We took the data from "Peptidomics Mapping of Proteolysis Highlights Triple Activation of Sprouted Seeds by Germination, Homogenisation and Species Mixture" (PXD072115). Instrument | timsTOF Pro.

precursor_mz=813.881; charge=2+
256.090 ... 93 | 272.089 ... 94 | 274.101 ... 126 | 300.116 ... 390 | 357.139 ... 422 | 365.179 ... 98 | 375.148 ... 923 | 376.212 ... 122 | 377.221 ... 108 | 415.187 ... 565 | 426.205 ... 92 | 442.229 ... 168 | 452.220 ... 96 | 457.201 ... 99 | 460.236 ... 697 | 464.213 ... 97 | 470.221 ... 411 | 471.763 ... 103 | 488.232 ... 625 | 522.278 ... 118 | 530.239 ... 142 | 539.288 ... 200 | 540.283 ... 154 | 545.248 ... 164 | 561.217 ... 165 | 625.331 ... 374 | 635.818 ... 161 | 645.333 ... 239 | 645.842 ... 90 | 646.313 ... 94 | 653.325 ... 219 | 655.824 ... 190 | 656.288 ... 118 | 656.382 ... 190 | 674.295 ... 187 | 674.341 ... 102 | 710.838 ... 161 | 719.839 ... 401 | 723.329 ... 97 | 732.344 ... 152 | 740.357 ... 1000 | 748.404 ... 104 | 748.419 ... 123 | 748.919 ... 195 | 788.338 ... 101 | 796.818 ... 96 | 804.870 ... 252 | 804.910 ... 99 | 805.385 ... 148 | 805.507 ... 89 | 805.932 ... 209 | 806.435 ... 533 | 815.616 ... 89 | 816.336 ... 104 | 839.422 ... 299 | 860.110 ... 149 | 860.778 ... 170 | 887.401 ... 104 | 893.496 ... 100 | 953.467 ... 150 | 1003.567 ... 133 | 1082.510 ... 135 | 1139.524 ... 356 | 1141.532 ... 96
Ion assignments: 256.090 int SEG-H2O, 274.101 int SEG, 300.116 b(3)-H2O, 357.139 b(4)-H2O, 375.148 b(4), 376.212 y(3), 460.236 a(5), 464.213 int VSNY, 470.221 b(5)-H2O, 488.232 b(5), 539.288 y(4), 545.248 b(6), 646.313 y(12)-H2O 2+, 653.325 y(5), 656.288 b(7)-H2O, 674.295 b(7), 710.838 y(13)-H2O 2+, 719.839 y(13) 2+, 723.329 y(6)-NH3, 740.357 y(6), 788.338 b(8), 804.870 precursor-H2O 2+, 805.385 precursor-NH3 2+, 839.422 y(7), 887.401 b(9), 953.467 y(8), 1082.510 y(9), 1139.524 y(10)
Leading candidate: TSEGIGENVSNYTQK, 99%
Chemical formula: C67H107N19O28 | Share of listed intensity explained: 58% | Protein: Seed biotin-containing protein SBP65 (LOC101504303, A0A1S2XET4) | Location: 453-467 | Residues the ladder does not order: T1-S2, E3-G4, T13-K15